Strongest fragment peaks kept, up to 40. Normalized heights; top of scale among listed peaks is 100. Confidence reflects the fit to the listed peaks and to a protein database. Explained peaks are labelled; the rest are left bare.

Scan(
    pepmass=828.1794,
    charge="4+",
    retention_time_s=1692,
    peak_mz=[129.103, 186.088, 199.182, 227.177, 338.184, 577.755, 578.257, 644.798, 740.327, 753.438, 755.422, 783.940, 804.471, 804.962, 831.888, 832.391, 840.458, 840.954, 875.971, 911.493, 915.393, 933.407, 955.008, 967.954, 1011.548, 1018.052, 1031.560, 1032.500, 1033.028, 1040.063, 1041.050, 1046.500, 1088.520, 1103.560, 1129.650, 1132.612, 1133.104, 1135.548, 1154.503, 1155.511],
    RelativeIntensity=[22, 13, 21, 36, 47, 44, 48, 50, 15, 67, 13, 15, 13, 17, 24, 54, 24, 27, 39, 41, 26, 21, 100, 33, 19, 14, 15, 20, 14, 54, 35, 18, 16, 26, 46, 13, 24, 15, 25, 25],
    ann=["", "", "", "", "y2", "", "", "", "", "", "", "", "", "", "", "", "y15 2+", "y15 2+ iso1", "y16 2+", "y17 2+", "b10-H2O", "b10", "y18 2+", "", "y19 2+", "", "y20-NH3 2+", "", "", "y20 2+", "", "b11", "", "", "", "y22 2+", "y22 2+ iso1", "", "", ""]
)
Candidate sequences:
* TPGVDMSTGSLGQGLSAANGMALAGKLDKKDYR (90%)
Modifications: none
Calculated monoisotopic mass: 3308.6493 Da
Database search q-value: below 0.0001
Protein match: 1-deoxy-D-xylulose-5-phosphate synthase (DEACI_0331, A0A8S0WKY8)
Protein's organism: Acididesulfobacillus acetoxydans
Precursor neutral mass: 3308.688 Da

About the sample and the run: Species: Acididesulfobacillus acetoxydans. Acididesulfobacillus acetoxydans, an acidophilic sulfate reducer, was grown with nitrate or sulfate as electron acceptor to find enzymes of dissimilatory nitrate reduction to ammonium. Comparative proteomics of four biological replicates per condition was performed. Sample details: strain: DSM 29876; material: cells; medium: anoxic basal medium with glycerol and yeast extract; time: mid-exponential phase; treatment: nitrate as electron acceptor (20 mM nitrate). Peptides were generated by digestion with trypsin. Acquired on Orbitrap Exploris 480 with HCD.